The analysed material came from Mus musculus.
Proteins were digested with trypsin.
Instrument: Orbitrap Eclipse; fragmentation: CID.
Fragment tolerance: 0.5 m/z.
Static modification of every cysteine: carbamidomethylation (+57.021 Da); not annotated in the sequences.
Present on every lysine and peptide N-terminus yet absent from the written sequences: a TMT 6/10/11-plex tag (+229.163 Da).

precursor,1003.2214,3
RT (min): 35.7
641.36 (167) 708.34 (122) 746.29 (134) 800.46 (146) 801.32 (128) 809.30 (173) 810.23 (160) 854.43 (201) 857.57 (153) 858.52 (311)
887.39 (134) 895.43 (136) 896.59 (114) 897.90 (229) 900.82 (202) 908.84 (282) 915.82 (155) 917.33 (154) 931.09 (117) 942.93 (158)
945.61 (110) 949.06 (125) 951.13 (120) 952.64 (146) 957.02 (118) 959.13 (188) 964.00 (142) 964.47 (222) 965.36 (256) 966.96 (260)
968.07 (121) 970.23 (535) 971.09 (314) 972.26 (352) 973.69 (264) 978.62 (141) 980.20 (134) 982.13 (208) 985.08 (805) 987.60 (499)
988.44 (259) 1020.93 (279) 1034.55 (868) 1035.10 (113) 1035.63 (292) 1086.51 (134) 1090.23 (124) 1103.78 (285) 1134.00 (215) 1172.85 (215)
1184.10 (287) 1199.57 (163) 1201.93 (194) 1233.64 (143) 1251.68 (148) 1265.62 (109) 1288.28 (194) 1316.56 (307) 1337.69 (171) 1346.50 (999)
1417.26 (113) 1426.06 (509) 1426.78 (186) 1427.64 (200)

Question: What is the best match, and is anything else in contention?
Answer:
#1 SPQVTTENITTNTKPQTSTSGK - 0.99

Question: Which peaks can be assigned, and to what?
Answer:
y21²⁺ 1346.50
y8 1034.55
b14²⁺ 987.60
b21²⁺ 1316.56
y18²⁺ 1184.10
y17²⁺ 1134.00
y12²⁺ 854.43
b20²⁺ 1288.28
y6 or b13²⁺ 809.30
b4 641.36
b9 1199.57
y19²⁺ 1233.64
b8 1086.51
y5 708.34

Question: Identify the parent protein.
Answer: Proliferation marker protein Ki-67 (Mki67, E9PVX6), residues 1000 to 1021.

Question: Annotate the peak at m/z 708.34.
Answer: Assignment for m/z 708.34: y5, i.e. the last 5 residues (STSGK), charge 1+.

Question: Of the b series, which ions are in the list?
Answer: b4, b8, b9, b14, b20 and b21.

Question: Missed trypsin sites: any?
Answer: None were missed.